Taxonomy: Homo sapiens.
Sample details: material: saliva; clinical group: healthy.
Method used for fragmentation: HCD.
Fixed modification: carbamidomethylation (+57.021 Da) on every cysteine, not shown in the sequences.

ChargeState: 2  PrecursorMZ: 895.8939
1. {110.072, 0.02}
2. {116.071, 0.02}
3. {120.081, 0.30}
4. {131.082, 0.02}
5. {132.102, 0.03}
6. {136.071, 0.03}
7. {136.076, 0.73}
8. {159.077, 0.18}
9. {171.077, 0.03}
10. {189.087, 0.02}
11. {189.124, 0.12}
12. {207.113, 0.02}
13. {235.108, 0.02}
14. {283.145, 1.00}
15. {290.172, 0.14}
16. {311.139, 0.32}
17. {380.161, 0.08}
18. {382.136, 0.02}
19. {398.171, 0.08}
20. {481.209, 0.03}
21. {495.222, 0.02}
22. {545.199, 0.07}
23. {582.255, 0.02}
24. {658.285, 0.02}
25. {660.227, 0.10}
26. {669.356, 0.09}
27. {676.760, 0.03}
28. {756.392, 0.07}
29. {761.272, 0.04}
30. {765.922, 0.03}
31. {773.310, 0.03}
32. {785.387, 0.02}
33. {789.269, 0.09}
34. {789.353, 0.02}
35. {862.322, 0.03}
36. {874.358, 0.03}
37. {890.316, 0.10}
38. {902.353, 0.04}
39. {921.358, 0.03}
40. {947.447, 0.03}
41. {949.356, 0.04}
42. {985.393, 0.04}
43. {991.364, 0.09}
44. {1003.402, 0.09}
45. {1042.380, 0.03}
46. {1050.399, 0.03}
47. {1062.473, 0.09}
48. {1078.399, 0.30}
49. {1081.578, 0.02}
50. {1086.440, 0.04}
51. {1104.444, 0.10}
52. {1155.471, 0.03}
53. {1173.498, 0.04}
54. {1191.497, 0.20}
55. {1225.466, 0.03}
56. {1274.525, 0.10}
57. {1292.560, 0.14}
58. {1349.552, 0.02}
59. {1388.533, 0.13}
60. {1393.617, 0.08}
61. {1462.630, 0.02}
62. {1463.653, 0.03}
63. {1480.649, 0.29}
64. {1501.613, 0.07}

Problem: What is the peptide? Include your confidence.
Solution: YFSTTEDYDHEITGL
Confidence: high
Close rivals: none

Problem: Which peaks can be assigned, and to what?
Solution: 110.07: immonium H, 120.08: immonium F, 131.08: TG-CO internal, 132.10: y1, 136.08: immonium Y, 159.08: TG internal, 171.08: ST-H2O internal, 189.09: ST internal, 189.12: y2, 207.11: FS-CO internal, 235.11: FS internal, 283.15: a2, 290.17: y3, 311.14: b2, 380.16: b3-H2O, 382.14: DHE internal, 398.17: b3, 481.21: b4-H2O, 495.22: DHEI internal, 545.20: YDHE internal, 582.26: b5-H2O, 669.36: y6, 947.45: y8, 1062.47: y9, 1173.50: y10-H2O, 1292.56: y11, 1388.53: b11, 1393.62: y12, 1462.63: y13-H2O, 1480.65: y13, 1501.61: b12